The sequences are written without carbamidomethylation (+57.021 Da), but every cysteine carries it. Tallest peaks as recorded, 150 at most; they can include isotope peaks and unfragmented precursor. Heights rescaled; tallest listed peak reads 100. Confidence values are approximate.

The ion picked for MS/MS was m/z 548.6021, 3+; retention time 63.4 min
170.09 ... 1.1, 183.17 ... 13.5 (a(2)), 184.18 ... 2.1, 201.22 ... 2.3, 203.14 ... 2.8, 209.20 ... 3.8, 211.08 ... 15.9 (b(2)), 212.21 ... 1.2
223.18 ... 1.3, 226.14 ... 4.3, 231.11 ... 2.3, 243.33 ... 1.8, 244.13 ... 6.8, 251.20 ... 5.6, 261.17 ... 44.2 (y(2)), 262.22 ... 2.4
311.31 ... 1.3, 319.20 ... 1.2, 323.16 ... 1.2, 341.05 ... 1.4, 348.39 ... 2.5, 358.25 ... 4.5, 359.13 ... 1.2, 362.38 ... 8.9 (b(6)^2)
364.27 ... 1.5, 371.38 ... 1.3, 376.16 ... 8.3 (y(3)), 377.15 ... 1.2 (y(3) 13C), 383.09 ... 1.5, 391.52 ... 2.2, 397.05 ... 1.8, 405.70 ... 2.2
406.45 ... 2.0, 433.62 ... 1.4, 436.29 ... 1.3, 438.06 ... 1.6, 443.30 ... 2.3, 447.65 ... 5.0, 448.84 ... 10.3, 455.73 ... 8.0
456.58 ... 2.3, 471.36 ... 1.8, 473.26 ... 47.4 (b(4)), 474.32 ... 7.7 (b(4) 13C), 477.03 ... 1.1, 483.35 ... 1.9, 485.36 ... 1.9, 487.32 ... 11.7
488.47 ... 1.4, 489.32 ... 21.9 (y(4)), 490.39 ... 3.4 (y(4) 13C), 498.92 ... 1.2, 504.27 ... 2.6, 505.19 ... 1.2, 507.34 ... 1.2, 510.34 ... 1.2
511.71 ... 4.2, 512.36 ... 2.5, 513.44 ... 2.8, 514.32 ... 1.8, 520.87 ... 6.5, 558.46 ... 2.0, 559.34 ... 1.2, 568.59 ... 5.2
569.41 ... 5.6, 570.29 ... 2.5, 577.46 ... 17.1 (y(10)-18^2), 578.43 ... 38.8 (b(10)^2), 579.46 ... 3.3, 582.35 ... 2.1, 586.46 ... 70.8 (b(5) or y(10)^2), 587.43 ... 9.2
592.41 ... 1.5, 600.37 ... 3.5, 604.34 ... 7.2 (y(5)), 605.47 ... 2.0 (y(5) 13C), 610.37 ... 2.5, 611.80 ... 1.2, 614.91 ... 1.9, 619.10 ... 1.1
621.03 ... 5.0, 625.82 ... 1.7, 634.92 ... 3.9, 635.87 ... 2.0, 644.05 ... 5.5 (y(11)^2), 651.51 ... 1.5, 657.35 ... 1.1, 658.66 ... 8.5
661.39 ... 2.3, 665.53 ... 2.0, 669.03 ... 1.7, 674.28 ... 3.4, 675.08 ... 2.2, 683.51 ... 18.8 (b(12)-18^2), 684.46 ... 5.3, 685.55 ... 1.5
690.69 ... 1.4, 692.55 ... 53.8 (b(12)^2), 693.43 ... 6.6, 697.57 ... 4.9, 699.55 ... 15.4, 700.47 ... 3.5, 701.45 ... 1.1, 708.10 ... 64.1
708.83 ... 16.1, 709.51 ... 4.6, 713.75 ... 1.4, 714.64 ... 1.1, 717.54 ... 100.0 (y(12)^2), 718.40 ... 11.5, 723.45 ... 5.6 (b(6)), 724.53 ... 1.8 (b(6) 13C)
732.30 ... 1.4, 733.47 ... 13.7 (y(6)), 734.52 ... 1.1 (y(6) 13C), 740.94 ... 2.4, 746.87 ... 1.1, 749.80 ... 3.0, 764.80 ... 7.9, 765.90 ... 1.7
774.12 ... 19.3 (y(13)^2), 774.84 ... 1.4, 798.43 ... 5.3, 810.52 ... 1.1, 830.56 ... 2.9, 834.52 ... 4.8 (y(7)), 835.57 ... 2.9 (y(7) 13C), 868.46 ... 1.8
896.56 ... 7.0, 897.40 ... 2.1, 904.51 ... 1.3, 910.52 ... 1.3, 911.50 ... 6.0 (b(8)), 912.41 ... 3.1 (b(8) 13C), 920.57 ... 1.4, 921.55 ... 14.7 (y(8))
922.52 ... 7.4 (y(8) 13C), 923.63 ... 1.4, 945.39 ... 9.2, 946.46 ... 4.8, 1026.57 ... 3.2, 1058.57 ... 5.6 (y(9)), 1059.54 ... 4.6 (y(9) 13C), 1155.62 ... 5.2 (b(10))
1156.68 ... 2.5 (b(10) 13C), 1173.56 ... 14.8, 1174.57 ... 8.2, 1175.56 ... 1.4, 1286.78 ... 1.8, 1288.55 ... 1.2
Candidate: PIFDIHSTEDIN(deam)NK [probable, 95%]
Modifications: deamidation on N12 | Chemical formula: C72H110N18O26 | Calculated monoisotopic mass: 1642.7839 Da | Share of listed intensity explained: 57% | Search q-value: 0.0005 | Protein match: Thioredoxin (trxA, Q600Q8) | Organism: Mesomycoplasma hyopneumoniae | Measured neutral mass: 1642.784 Da

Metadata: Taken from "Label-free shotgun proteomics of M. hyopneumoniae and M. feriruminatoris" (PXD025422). Organisms in this study: Mesomycoplasma hyopneumoniae 232 and Mycoplasma feriruminatoris. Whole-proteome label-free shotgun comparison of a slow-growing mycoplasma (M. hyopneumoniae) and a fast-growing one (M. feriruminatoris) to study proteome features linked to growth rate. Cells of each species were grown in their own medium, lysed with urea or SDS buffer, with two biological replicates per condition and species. Washed cell pellets lysed in urea or SDS (FASP) buffer, reduced, alkylated, digested with Lys-C then trypsin, C18 desalted; nanoLC C18 120 min gradient on LTQ-Orbitrap Velos Pro, positive DDA top-20 CID. Sample details: strain: 232; material: cells; medium: Hayflick medium without glucose with 0.5% sodium pyruvate; time: 48 h growth. Enzyme: trypsin. The mass spectrometer used was LTQ Orbitrap Velos, with CID as the fragmentation method. Fragment tolerance: 0.5 m/z.